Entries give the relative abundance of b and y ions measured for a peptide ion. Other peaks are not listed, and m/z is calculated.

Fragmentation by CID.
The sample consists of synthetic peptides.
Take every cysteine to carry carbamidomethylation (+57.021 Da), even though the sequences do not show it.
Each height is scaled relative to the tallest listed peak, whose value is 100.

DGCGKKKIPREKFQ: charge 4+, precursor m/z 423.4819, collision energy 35
147.08 3 y1
173.06 3 b2
211.62 1 y3++
216.10 1 b6+++
259.61 1 b5++
276.14 1 y4++
294.14 1 y2
296.50 1 b8+++
306.51 1 y7+++
323.65 1 b6++
333.09 3 b3
349.21 9 y8+++
354.20 1 y5++
380.88 17 b10+++
387.70 8 b7++
390.11 12 b4
391.91 25 y9+++
402.72 16 y6++
423.90 1 b11+++
434.61 4 y10+++
444.24 2 b8++
453.61 64 y11+++
459.26 17 y7++
466.59 2 b12+++
492.77 2 b9++
506.96 79 y12+++
515.62 29 b13+++
518.20 1 b5
523.31 25 y8++
525.96 100 y13+++
551.28 1 y4
570.82 1 b10++
587.36 6 y9++
635.34 1 b11++
646.30 1 b6
651.41 1 y10++
679.92 1 y11++
699.39 1 b12++
772.92 1 b13++
774.39 1 b7
788.44 1 y13++
804.44 2 y6
917.52 1 y7
1045.62 1 y8

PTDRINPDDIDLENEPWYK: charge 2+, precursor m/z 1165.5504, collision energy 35
470.24 4 b4
496.26 3 y3
569.28 1 b10++
583.32 6 b5
593.31 51 y4
597.28 2 y9++
626.79 1 b11++
683.34 1 b12++
697.36 22 b6
711.33 4 y11++
722.35 5 y5
747.86 1 b13++
768.85 3 y12++
794.42 4 b7
804.88 1 b14++
817.37 2 y13++
836.39 18 y6
869.40 2 b15++
874.39 1 y14++
909.44 54 b8
917.93 3 b16++
965.44 12 y7
1008.99 44 y16++
1010.97 4 b17++
1024.47 100 b9
1066.50 4 y17++
1078.52 67 y8
1092.50 13 b18++
1117.02 7 y18++
1137.55 20 b10
1193.55 14 y9
1252.58 63 b11
1306.63 47 y10
1365.66 9 b12
1421.66 31 y11
1494.71 23 b13
1536.69 1 y12
1608.75 12 b14
1633.74 12 y13
1737.79 55 b15
1747.78 2 y14
1834.85 1 b16
1860.86 1 y15

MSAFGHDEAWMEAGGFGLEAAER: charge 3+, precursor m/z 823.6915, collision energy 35
288.14 2 y5++
290.12 1 b3
304.16 8 y2
316.14 1 b6++
373.20 2 y7++
375.20 13 y3
438.17 1 b8++
446.24 30 y4
475.24 2 y9++
494.21 1 b5
503.75 5 y10++
539.27 9 y11++
566.73 6 b10++
575.28 31 y5
603.79 5 y12++
631.27 10 b6
632.25 10 b11++
669.31 11 y13++
688.36 29 y6
696.77 22 b12++
732.29 50 b13++
745.38 100 y7
746.29 31 b7
760.80 28 b14++
762.35 7 y14++
789.31 51 b15++
797.87 12 y15++
862.85 68 b16++
875.34 6 b8
891.36 37 b17++
892.45 35 y8
946.37 8 b9
947.90 32 b18++
949.47 39 y9
988.43 7 y18++
1006.50 70 y10
1012.42 59 b19++
1047.94 46 b20++
1077.53 24 y11
1083.46 53 b21++
1090.48 3 y20++
1126.00 6 y21++
1132.45 17 b10
1147.98 28 b22++
1169.51 2 y22++
1206.57 8 y12
1263.49 6 b11
1337.62 2 y13
1392.53 5 b12
1463.57 4 b13
1520.59 1 b14
1523.69 1 y14
1577.61 2 b15
1594.73 1 y15
1724.68 1 b16

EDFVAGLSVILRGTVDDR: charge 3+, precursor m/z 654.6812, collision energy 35
203.09 1 y3++
245.08 3 b2
290.15 4 y2
303.15 1 y5++
331.66 1 y6++
392.15 4 b3
405.17 2 y3
409.71 5 y7++
466.25 6 y8++
491.21 4 b4
504.24 4 y4
522.79 11 y9++
562.25 7 b5
572.33 11 y10++
605.29 4 y5
615.84 48 y11++
619.27 5 b6
662.31 4 y6
672.39 13 y12++
679.38 1 b13++
700.90 94 y13++
732.36 2 b7
736.41 100 y14++
779.44 1 b15++
785.95 20 y15++
818.41 2 y7
819.39 2 b8
836.95 3 b16++
859.48 15 y16++
894.46 1 b17++
917.00 1 y17++
918.46 2 b9
931.50 1 y8
1031.54 1 b10
1044.58 1 y9
1143.65 1 y10
1144.62 1 b11
1300.73 1 b12
1357.75 1 b13

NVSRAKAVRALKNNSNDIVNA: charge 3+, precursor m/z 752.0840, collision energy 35
214.12 1 b2
229.13 1 b4++
301.15 1 b3
303.17 3 y3
364.21 1 b7++
416.25 2 y4
457.25 1 b4
491.80 3 b9++
527.32 2 b10++
528.29 2 b5
531.28 1 y5
583.86 20 b11++
601.31 2 y11++
647.91 19 b12++
656.38 4 b6
714.88 5 y13++
727.42 4 b7
732.35 5 y7
761.95 9 b14++
799.93 2 y15++
805.47 6 b15++
826.49 2 b8
846.40 5 y8
862.49 14 b16++
899.50 3 y17++
920.00 64 b17++
960.44 7 y9
976.54 66 b18++
977.55 32 y18++
982.59 4 b9
1026.08 100 b19++
1053.63 5 b10
1070.60 2 y20++
1088.53 1 y10
1201.62 1 y11
1272.65 1 y12
1294.81 1 b12

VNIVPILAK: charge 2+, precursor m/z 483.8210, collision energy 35
147.11 1 y1
214.12 61 b2
218.15 1 y2
271.19 1 y5++
327.20 42 b3
331.23 1 y3
377.27 2 y7++
426.27 27 b4
434.29 8 y8++
444.32 1 y4
523.32 1 b5
541.37 97 y5
636.41 1 b6
640.44 90 y6
749.49 1 b7
753.52 100 y7
820.53 1 b8
867.57 8 y8

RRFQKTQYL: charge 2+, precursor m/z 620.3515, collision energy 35
295.17 10 y2
313.21 9 b2
326.69 1 y5++
358.72 21 b5++
390.72 1 y6++
423.22 4 y3
460.28 3 b3
473.27 35 b7++
554.80 100 b8++
588.34 14 b4
652.37 10 y5
716.43 11 b5
780.43 6 y6
927.49 5 y7
1083.59 4 y8

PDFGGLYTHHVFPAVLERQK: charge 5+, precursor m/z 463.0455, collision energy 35
138.09 1 y2++
144.43 1 y3+++
147.11 1 y1
187.44 1 y4+++
213.09 8 b2
216.14 6 y3++
225.14 1 y5+++
258.16 2 y6+++
275.17 1 y2
280.66 3 y4++
314.19 68 y8+++
337.20 5 y5++
360.16 6 b3
363.21 7 y9+++
386.74 10 y6++
396.24 11 y10+++
408.86 17 b11+++
417.18 8 b4
422.26 20 y7++
474.20 77 b5
490.24 3 b13+++
544.32 28 y9++
560.32 20 y4
563.26 39 b10++
584.64 4 b16+++
587.28 59 b6
593.85 18 y10++
612.79 100 b11++
613.34 100 y15+++
627.65 2 b17+++
651.35 22 y17+++
662.38 46 y11++
673.40 15 y5
679.68 1 b18+++
686.33 28 b12++
700.38 1 y18+++
722.37 1 b19+++
730.91 5 y12++
738.72 1 y19+++
750.35 4 b7
770.37 12 b14++
772.47 9 y6
781.43 1 y13++
819.91 4 b15++
843.50 3 y7
851.39 1 b8
862.97 1 y14++
919.51 1 y15++
940.56 1 y8
988.45 1 b9
1019.02 1 b18++
1087.63 1 y9
1107.58 1 y19++
1125.51 1 b10
1186.69 1 y10
1224.58 1 b11
1371.65 1 b12

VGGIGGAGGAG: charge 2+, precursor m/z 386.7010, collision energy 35
147.08 6 y2
157.10 3 b2
204.10 6 y3
214.12 3 b3
261.12 42 y4
327.20 55 b4
332.16 21 y5
389.18 1 y6
441.25 25 b6
446.20 100 y7
512.28 64 b7
559.28 7 y8
569.30 15 b8
616.30 1 y9
626.33 23 b9
673.33 1 y10
697.36 40 b10

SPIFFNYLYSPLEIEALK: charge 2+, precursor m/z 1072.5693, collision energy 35
445.24 3 b4
460.28 6 y4
500.29 1 y9++
573.36 11 y5
592.31 6 b5
638.36 4 y11++
702.40 3 y6
706.36 8 b6
850.45 11 y14++
869.42 22 b7
912.54 57 y8
980.53 5 y16++
982.50 28 b8
999.57 100 y9
1145.57 29 b9
1162.64 77 y10
1232.60 16 b10
1275.72 64 y11
1329.65 2 b11
1438.78 26 y12
1442.74 6 b12
1552.83 23 y13
1571.78 4 b13
1684.86 2 b14
1699.89 9 y14
1846.96 3 y15
1884.94 3 b16

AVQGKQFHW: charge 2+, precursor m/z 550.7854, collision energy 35
171.11 7 b2
205.10 8 y1
299.17 14 b3
306.68 1 b6++
342.16 20 y2
356.19 5 b4
373.19 2 y5++
380.21 1 b7++
401.70 1 y6++
448.74 100 b8++
465.73 67 y7++
484.29 4 b5
489.22 8 y3
515.27 17 y8++
612.35 6 b6
617.28 11 y4
745.38 10 y5
759.41 26 b7
802.40 58 y6
896.47 27 b8
930.46 14 y7
1029.53 1 y8

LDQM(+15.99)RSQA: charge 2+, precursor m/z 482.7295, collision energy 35
218.11 4 y2
229.12 10 b2
231.13 1 y4++
305.15 3 y3
330.66 1 b5++
357.18 6 b3
368.67 48 y6++
374.18 6 b6++
426.19 9 y7++
438.21 100 b7++
461.25 11 y4
504.21 5 b4
608.28 14 y5
660.31 11 b5
736.34 18 y6
747.35 13 b6
851.37 8 y7
875.40 1 b7